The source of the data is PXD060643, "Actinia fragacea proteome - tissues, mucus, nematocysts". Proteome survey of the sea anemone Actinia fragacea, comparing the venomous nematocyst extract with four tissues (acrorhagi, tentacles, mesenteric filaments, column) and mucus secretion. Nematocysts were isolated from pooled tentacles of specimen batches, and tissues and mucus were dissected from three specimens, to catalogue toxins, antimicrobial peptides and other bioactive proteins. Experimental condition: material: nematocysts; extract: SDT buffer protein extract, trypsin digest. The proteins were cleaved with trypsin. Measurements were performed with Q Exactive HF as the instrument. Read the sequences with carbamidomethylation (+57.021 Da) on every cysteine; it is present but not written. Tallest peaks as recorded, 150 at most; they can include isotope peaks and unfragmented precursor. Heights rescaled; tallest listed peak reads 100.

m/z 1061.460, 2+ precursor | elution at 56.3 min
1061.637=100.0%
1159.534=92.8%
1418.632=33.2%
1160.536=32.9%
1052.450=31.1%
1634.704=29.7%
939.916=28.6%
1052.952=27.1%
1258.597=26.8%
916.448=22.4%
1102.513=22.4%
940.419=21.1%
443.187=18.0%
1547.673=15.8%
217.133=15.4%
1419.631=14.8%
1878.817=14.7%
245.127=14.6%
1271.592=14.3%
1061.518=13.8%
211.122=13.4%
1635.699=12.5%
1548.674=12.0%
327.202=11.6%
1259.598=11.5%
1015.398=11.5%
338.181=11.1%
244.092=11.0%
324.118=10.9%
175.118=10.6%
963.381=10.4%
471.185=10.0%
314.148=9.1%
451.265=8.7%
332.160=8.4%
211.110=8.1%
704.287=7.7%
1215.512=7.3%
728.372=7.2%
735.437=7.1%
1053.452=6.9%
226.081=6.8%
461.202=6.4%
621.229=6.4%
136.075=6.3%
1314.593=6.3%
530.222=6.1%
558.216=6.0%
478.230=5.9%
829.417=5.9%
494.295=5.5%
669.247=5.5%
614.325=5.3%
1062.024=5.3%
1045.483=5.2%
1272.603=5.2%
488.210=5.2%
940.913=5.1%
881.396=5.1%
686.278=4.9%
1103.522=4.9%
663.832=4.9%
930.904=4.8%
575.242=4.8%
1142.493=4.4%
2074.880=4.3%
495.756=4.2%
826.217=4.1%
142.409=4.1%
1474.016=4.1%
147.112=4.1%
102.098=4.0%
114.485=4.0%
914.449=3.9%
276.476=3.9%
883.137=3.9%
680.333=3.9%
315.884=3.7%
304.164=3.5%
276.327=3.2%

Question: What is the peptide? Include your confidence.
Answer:
- QDPFSECVGGESTNYIYR - 0.99

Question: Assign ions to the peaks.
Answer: 136.075 is imm. Y, 175.118 is y1, 217.133 is internal-PF-CO, 226.081 is b2-H2O, 244.092 is b2, 245.127 is internal-PF, 314.148 is internal-PFS-H2O, 324.118 is b3-NH3, 332.160 is internal-PFS, 338.181 is y2, 451.265 is y3, 461.202 is internal-PFSE, 471.185 is b4-NH3, 488.210 is b4, 558.216 is b5-NH3, 575.242 is b5, 614.325 is y4, 621.229 is internal-PFSEC, 686.278 is b6-H2O, 704.287 is b6, 728.372 is y5, 829.417 is y6, 916.448 is y7, 930.904 is y16-H2O++, 939.916 is y16++, 940.419 is y16++ isotope, 940.913 is y16++ 2nd isotope, 963.381 is b8, 1045.483 is y8, 1052.450 is precursor-H2O++, 1052.952 is precursor-H2O++ isotope, 1053.452 is precursor-H2O++ 2nd isotope, 1102.513 is y9, 1103.522 is y9 isotope, 1159.534 is y10, 1160.536 is y10 isotope, 1258.597 is y11, 1259.598 is y11 isotope, 1418.632 is y12, 1419.631 is y12 isotope, 1547.673 is y13, 1548.674 is y13 isotope, 1634.704 is y14, 1635.699 is y14 isotope, 1878.817 is y16